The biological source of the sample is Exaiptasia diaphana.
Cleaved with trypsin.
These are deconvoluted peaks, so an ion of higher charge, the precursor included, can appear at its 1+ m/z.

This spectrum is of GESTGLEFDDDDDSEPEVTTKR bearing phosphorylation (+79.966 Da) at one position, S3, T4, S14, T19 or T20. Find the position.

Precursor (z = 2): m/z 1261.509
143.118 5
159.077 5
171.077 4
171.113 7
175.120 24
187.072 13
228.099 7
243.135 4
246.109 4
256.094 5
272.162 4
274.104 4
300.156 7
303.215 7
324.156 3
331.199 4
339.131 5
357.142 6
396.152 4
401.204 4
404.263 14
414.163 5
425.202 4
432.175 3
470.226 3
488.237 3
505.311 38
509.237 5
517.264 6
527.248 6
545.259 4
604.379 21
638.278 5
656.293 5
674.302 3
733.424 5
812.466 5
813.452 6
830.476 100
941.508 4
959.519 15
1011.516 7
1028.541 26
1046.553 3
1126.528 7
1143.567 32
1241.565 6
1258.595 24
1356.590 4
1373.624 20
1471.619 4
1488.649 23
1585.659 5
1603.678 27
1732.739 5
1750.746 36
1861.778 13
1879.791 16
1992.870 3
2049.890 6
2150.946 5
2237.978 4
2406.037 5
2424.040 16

S14 carries the modification: GESTGLEFDDDDDS[+79.9663]EPEVTTKR. Judged by y4 at 505.311, y5 at 604.379 and y7 at 830.476, the fit is to S14 and not to T19. y4 at 505.311, y5 at 604.379 and y7 at 830.476: consistent with S14, not with T20. The signal assigned to b6 at 545.259, b7 at 674.302 and y9 at 1126.528 is compatible with S14 and not with T4.

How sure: high, 99%
Fragment ions: y1 at 175.120, y2 at 303.215, y3 at 404.263, y4 at 505.311, y5 at 604.379, y6 at 733.424, y7 at 830.476, y8 at 959.519, y9 at 1126.528, b2 at 187.072, b3 at 274.104, b5 at 432.175, b6 at 545.259, b7 at 674.302, y7-18 at 812.466, y7-17 at 813.452, y8-18 at 941.508, y9-98 at 1028.541, y10-98 at 1143.567, y11-98 at 1258.595, y12-98 at 1373.624, y13-98 at 1488.649, y14-98 at 1603.678, y15-98 at 1750.746, y16-98 at 1879.791, y17-98 at 1992.870, y18-98 at 2049.890, y19-98 at 2150.946, y20-98 at 2237.978, b3-18 at 256.094, b4-18 at 357.142, b5-18 at 414.163, b6-18 at 527.248, b7-18 at 656.293, a2 at 159.077, a3 at 246.109, a6 at 517.264, int(GL-28) at 143.118, int(GL) at 171.113, int(LE) at 243.135, int(TGL) at 272.162, int(GLE) at 300.156, int(TTK) at 331.199, int(TGLE) at 401.204